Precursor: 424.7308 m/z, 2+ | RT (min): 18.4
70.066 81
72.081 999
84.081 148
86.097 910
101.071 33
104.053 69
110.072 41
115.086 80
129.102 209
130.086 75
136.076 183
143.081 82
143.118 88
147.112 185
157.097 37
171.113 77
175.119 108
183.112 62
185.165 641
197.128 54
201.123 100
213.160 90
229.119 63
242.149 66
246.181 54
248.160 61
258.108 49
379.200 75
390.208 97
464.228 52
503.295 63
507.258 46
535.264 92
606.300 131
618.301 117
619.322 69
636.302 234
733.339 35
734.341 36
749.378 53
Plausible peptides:
  VIEQMTK - 0.65
  VLEQMTK - 0.35
Leucine and isoleucine cannot be told apart here.
Neutral mass: 847.447 Da
Fragment assignments (first sequence):
70.066 81 ?
72.081 999 immonium V
84.081 148 immonium K-NH3
86.097 910 immonium L/I
101.071 33 immonium Q
104.053 69 immonium M
110.072 41 ?
115.086 80 ?
129.102 209 y1-H2O
130.086 75 y1-NH3
136.076 183 ?
143.081 82 ?
143.118 88 ?
147.112 185 y1
157.097 37 ?
171.113 77 ?
175.119 108 ?
183.112 62 ?
185.165 641 a2
197.128 54 ?
201.123 100 ?
213.160 90 b2
229.119 63 ?
242.149 66 ?
246.181 54 ?
248.160 61 y2
258.108 49 int EQ
379.200 75 y3
390.208 97 ?
464.228 52 ?
503.295 63 ?
507.258 46 y4
535.264 92 ?
606.300 131 ?
618.301 117 ?
619.322 69 ?
636.302 234 y5
733.339 35 ?
734.341 36 ?
749.378 53 y6

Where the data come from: Protease used: trypsin.